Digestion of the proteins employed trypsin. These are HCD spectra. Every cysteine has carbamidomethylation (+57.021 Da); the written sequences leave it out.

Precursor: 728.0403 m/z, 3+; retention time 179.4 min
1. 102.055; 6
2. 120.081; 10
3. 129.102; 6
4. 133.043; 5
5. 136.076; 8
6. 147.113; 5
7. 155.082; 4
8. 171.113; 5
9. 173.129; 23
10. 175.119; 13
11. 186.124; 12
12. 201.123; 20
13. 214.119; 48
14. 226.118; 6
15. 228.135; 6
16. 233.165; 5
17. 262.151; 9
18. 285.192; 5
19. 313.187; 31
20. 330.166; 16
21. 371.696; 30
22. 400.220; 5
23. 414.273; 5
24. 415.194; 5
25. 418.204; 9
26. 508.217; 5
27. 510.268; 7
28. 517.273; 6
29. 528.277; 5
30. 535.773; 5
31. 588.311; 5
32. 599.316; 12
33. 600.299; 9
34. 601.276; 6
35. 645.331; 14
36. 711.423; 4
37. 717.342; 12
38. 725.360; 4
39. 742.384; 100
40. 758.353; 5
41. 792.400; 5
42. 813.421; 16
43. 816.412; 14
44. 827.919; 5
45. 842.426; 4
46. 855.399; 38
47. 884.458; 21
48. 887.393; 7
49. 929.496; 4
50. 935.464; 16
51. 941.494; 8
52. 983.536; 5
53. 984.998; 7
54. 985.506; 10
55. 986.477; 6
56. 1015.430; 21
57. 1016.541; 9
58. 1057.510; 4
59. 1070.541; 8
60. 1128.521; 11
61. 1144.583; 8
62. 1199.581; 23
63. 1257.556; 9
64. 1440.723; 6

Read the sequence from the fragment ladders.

For precursor m/z 728.0403 and charge 3+: neutral mass 2181.099 Da.

y ions, from the C-terminus, starting at water plus a proton (19.018):
y1 175.119: +156.101 = R
y? 418.204: +243.085 = a mass that would fit D + Q, or E + N, or G + W
y? 517.273: +99.069 = V
y? 588.311: +71.038 = A
y? 645.331: +57.020 = G
y? 742.384: +97.053 = P
y? 813.421: +71.037 = A
y? 884.458: +71.037 = A
y? 983.536: +99.078 = V
From the final y ion to the full peptide (MH+): 1198.57 = a gap, not read here

From the N-terminus, the b series, with one proton (1.007) as its origin:
b2 214.119: +213.112 = a mass that would fit G + R, or N + V
b3 313.187: +99.068 = V
b4 400.220: +87.033 = S
b5 528.277: +128.057 = Q
b6 599.316: +71.039 = A
b8 941.494: +342.178 = a mass that would fit R + W
b9 1070.541: +129.047 = E
b10 1199.581: +129.040 = E
b? 1440.723: +241.142 = a mass that would fit L/I + Q

So far the sequence reads [gap 213.112]VSQA[gap 342.178]EEVAAPGAV[gap 243.085]R, with masses in place of the unread parts.

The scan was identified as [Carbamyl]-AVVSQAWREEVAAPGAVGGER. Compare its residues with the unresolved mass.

213.112: [Carbamyl]-AV, 213.111 by calculation
342.178: WR, 342.180 by calculation
243.085: GGE, 243.086 by calculation
Whole peptide: calculated 2181.093 Da, measured 2181.099.

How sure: 0.99
Peak assignments:
102.055  imm. E
155.082  int PG
171.113  int VA
175.119  y1
186.124  a2
214.119  b2
226.118  int APG
228.135  int GAV
285.192  a3
313.187  b3
371.696  y8(2+)
400.220  b4
415.194  int REE
418.204  y4
510.268  b5-18
517.273  y5
528.277  b5
535.773  b9(2+)
588.311  y6
599.316  b6
600.299  b10(2+)
601.276  int WREE
645.331  y7
725.360  y8-17
742.384  y8
792.400  y15(2+)
813.421  y9
827.919  y16(2+)
884.458  y10
935.464  y18(2+)
941.494  b8
983.536  y11
984.998  y19(2+)
985.506  y19(2+) isotope
1070.541  b9
1199.581  b10
1440.723  b13